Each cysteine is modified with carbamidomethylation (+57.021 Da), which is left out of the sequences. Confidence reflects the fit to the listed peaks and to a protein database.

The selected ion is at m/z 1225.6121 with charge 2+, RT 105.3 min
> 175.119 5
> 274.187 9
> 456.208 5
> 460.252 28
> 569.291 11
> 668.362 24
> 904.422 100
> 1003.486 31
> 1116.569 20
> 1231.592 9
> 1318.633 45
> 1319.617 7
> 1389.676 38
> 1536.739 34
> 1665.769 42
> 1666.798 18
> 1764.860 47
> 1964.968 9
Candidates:
1. LGSEVTVVEFASDIVPTMDGEVR	99%
Mods: none
Formula: C106H172N26O38S
Calculated mass: 2449.2047 Da
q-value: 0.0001
Protein match: Dihydrolipoyl dehydrogenase (LOC544237, Q8GT30)
Protein positions: 229-251
Organism: Solanum lycopersicum
Ions assigned: 175.119 y1, 274.187 y2, 460.252 y4, 569.291 b6-H2O, 668.362 b7-H2O, 904.422 y8, 1003.486 y9, 1116.569 y10, 1231.592 y11, 1318.633 y12, 1389.676 y13, 1536.739 y14, 1665.769 y15, 1764.860 y16, 1964.968 y18

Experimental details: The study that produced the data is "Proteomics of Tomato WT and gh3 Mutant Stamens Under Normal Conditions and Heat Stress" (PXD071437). Taxon: Solanum lycopersicum. Conditions of this sample: strain: Micro-Tom; material: stamens from 10 mm floral buds. Proteolysis was carried out with trypsin. Spectra from Q Exactive.